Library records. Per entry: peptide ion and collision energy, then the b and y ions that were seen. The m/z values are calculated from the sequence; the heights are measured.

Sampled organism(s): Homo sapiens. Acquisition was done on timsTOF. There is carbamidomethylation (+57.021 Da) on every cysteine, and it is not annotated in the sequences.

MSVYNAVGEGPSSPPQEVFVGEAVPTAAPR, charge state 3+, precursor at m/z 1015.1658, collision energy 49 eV
m/z 612.346 ab 552 ann y6+
m/z 765.360 ab 999 ann b7+
m/z 782.452 ab 400 ann y8+
m/z 882.968 ab 588 ann y17++
m/z 926.484 ab 247 ann y18++
m/z 968.516 ab 776 ann y10+
m/z 1008.445 ab 611 ann b10+
m/z 1067.584 ab 670 ann y11+
m/z 1111.558 ab 505 ann y22++
m/z 1214.653 ab 341 ann y12+

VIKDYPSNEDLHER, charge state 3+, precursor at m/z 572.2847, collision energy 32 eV
m/z 304.162 ab 155 ann y2+
m/z 441.220 ab 349 ann y3+
m/z 548.755 ab 482 ann y9++
m/z 554.305 ab 349 ann y4+
m/z 619.345 ab 215 ann b5+
m/z 630.286 ab 280 ann y10++
m/z 687.800 ab 245 ann y11++
m/z 706.346 ab 331 ann b12++
m/z 751.847 ab 999 ann y12++
m/z 798.374 ab 422 ann y6+
m/z 912.417 ab 276 ann y7+
m/z 999.449 ab 517 ann y8+
m/z 1096.502 ab 220 ann y9+

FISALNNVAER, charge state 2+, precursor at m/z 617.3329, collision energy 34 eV
m/z 375.199 ab 443 ann y3+
m/z 588.310 ab 958 ann y5+
m/z 702.353 ab 803 ann y6+
m/z 815.437 ab 999 ann y7+
m/z 886.474 ab 103 ann y8+
m/z 973.506 ab 814 ann y9+

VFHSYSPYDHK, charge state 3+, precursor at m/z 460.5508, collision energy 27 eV
m/z 284.172 ab 401 ann y2+
m/z 330.161 ab 623 ann y5++
m/z 384.203 ab 929 ann b3+
m/z 399.199 ab 528 ann y3+
m/z 471.235 ab 509 ann b4+
m/z 562.262 ab 554 ann y4+
m/z 567.254 ab 535 ann y9++
m/z 634.298 ab 140 ann b5+
m/z 640.788 ab 560 ann y10++
m/z 659.315 ab 999 ann y5+
m/z 721.330 ab 751 ann b6+
m/z 746.347 ab 337 ann y6+
m/z 909.410 ab 395 ann y7+
m/z 981.446 ab 197 ann b8+
m/z 996.442 ab 185 ann y8+

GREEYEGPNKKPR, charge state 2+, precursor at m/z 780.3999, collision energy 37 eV
m/z 400.267 ab 101 ann y3+
m/z 472.215 ab 550 ann b4+
m/z 739.457 ab 595 ann y6+
m/z 764.321 ab 819 ann b6+
m/z 925.521 ab 999 ann y8+
m/z 1217.627 ab 505 ann y10+

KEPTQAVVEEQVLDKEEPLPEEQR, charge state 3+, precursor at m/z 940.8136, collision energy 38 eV
m/z 432.220 ab 527 ann y3+
m/z 584.304 ab 681 ann b5+
m/z 627.820 ab 736 ann y10++
m/z 658.315 ab 481 ann y5+
m/z 726.391 ab 272 ann b13++
m/z 754.409 ab 527 ann b7+
m/z 771.400 ab 490 ann y6+
m/z 791.410 ab 563 ann y13++
m/z 853.478 ab 372 ann b8+
m/z 855.439 ab 881 ann y14++
m/z 868.452 ab 618 ann y7+
m/z 976.994 ab 718 ann b17++
m/z 1111.563 ab 999 ann b10+
m/z 1119.068 ab 263 ann y19++
m/z 1126.537 ab 281 ann y9+

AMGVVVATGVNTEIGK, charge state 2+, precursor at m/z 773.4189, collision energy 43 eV
m/z 260.106 ab 883 ann b3+
m/z 359.175 ab 405 ann b4+
m/z 458.243 ab 290 ann b5+
m/z 547.309 ab 72 ann y5+
m/z 557.312 ab 507 ann b6+
m/z 661.352 ab 739 ann y6+
m/z 817.441 ab 659 ann y8+
m/z 918.489 ab 449 ann y9+
m/z 989.526 ab 999 ann y10+
m/z 1088.595 ab 478 ann y11+
m/z 1187.663 ab 80 ann y12+